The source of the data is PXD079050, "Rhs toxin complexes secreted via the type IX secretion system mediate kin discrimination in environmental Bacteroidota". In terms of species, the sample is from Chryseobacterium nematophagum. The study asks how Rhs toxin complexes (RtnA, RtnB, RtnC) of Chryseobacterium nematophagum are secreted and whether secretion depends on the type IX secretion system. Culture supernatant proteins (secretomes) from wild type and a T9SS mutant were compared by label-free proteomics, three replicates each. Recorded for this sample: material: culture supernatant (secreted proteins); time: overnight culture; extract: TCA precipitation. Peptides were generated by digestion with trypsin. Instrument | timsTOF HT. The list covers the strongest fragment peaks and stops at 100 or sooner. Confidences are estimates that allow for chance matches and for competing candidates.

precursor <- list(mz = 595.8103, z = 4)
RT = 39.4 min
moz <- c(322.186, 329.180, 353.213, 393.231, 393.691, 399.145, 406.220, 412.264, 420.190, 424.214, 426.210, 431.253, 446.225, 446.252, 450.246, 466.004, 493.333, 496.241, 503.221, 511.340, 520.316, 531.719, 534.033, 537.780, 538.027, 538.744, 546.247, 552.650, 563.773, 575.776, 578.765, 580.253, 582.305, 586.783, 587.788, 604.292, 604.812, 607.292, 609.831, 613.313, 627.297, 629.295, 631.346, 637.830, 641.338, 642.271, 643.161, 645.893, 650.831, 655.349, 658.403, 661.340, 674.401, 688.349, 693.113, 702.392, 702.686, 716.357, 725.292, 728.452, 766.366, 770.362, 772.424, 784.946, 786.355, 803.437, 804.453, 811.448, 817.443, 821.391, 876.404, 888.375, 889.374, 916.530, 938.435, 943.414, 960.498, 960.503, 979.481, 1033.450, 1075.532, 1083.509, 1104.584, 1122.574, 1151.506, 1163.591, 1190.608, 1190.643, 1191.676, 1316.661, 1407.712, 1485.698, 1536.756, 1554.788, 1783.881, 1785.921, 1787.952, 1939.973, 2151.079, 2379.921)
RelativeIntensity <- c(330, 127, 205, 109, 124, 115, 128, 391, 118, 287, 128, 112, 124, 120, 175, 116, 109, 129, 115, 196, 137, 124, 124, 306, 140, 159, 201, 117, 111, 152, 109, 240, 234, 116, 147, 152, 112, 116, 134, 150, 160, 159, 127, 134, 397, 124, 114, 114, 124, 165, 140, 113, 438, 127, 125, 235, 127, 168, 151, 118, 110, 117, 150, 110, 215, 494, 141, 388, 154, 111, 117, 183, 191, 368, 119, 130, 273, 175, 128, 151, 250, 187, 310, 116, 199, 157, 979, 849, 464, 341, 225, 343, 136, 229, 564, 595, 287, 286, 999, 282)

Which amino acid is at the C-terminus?
Lysine, i.e. K.

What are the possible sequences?
TKPNSWKDFISC[Carbamidomethyl]IEYVHKK (99%)

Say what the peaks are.
412.264,y3
424.214,b4-NH3
450.246,y7-NH3^2+
511.340,y4
582.305,y9^2+
674.401,y5
702.686,b17^3+
803.437,y6
916.530,y7
1163.591,y9
1190.608,parent^2+
1939.973,y15
2151.079,y17

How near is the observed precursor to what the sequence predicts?
Calculated m/z 595.8084 implies an error of +3.2 ppm.